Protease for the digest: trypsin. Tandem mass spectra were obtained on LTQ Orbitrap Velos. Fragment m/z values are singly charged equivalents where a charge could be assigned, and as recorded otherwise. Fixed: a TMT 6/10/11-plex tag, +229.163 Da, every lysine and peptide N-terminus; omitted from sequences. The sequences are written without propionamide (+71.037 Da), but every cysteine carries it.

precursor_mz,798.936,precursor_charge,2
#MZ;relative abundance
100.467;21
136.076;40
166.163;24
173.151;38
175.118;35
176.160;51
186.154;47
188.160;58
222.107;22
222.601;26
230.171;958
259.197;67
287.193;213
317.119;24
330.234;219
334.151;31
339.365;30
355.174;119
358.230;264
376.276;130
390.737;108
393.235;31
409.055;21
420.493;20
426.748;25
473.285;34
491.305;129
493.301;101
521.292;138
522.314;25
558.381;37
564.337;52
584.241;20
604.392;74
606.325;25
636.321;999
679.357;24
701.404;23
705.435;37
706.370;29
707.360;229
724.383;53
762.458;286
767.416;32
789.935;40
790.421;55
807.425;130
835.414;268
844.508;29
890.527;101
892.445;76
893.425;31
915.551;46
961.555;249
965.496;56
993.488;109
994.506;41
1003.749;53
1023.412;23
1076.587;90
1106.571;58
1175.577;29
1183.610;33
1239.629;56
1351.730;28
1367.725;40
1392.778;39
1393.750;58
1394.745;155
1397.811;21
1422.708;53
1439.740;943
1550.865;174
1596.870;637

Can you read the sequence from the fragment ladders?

Precursor record: m/z 798.936 | charge 2+ | neutral mass 1595.857 Da.

From a start of water plus a proton (19.018), the y ions read from the C-terminal end:
y1 376.276: +357.258 = K(+229.16)
y2 491.305: +115.029 = a mass that would fit D
y3 604.392: +113.087 = L/I
y4 705.435: +101.043 = T
y5 762.458: +57.023 = G
y6 890.527: +128.069 = Q
y7 961.555: +71.028 = A
y8 1076.587: +115.032 = D
The last y ion falls 520.28 short of MH+, which corresponds to a gap (could be Q + Y, after taking off the terminal +229.16, in either order)

From the N-terminus, the b series, with one proton (1.007) as its origin:
b1 287.193: +286.186 = G with the terminal +229.16
b2 358.230: +71.037 = A
b3 521.292: +163.062 = Y
b4 636.321: +115.029 = D
b5 707.360: +71.039 = A
b6 835.414: +128.054 = Q
b7 892.445: +57.031 = G
b8 993.488: +101.043 = T
b9 1106.571: +113.083 = L/I
What is left from the last b ion to MH+ less water: 472.28 = a gap (could be D + K(+229.16), in either order)

Reading, N- to C-terminus: GAYDAQGTL(115.029 Da)K (unresolved stretches are given as masses). Any L could be I.

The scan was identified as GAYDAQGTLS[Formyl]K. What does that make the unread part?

Gap 115.029 -> S[Formyl] (115.027)
Calculated mass 1595.856 Da; observed 1595.857 Da.

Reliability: probable
Fragment assignments:
636.321: b4
230.171: whole tag
1596.870: precursor
762.458: y5
835.414: b6
358.230: b2
961.555: y7
707.360: b5
330.234: a2
287.193: b1
521.292: b3
376.276: y1
807.425: a6
491.305: y2
993.488: b8
493.301: a3
890.527: y6
1076.587: y8
892.445: b7
604.392: y3
259.197: a1
1106.571: b9
965.496: a8
790.421: precursor-NH3++
136.076: imm Y
789.935: precursor-H2O++
705.435: y4